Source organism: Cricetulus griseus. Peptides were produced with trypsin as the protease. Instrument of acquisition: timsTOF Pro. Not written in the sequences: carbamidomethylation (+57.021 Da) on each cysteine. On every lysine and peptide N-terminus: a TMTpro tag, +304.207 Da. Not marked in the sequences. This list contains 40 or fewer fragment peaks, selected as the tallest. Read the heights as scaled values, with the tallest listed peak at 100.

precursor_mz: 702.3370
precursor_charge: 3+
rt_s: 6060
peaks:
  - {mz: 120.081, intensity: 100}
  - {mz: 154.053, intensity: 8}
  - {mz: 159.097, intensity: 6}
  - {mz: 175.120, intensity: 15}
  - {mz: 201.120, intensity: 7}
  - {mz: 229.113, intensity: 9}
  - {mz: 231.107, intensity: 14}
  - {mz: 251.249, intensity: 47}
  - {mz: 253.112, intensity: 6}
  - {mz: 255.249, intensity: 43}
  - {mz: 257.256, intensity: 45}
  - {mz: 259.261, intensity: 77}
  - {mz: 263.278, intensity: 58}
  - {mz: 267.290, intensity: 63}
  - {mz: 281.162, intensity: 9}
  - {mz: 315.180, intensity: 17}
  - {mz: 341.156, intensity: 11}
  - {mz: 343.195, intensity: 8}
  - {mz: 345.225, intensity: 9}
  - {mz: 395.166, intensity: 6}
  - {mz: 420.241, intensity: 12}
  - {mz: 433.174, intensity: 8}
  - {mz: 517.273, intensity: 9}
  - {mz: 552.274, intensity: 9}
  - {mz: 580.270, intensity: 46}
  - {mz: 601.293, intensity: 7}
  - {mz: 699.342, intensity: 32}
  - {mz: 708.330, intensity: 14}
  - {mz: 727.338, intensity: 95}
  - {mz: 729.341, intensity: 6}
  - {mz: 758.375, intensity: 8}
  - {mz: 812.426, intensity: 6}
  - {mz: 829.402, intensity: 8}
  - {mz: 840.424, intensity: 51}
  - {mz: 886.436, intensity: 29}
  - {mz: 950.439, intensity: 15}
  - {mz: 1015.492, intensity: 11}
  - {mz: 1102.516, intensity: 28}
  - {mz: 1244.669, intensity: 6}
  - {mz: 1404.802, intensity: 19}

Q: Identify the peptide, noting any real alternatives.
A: DCFIVSEGANTM[Oxidation]DIGR [99%]

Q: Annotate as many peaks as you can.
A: F immonium (120.081) | y1 (175.120) | y3 (345.225) | b1 (420.241) | int(M[Oxidation]DIG) (433.174) | a2 (552.274) | b2 (580.270) | a3 (699.342) | y6 (708.330) | b3 (727.338) | y7-64 (758.375) | a4 (812.426) | b4 (840.424) | y9-64 (886.436) | y9 (950.439) | y11-64 (1102.516)

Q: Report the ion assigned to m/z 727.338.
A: For m/z 727.338, the assignment is b3: the first 3 residues (DCF), charge 1+.

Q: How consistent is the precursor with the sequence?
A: +0.1 ppm, based on a calculated m/z of 702.3369.